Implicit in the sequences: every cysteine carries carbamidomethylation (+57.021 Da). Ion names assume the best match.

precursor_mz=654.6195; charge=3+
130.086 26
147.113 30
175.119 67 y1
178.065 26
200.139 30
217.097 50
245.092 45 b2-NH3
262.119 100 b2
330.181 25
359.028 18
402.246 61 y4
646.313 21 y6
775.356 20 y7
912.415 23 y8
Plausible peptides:
  FNIESQGCNHEEDAGVR	0.90
Modified residues: only the fixed ones | Formula: C79H120N26O31S | Calculated mass: 1960.8334 Da | Intensity explained: 62% | From protein: Lysyl oxidase homolog (LOXL2, F6QDE2)

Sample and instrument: Biological source: Equus caballus. The sample: material: synovial fluid; health: osteoarthritis; extract: ProteoMiner low-abundance protein enrichment, on-bead tryptic digest. For digestion, trypsin was used. Note that the instrument was Q Exactive.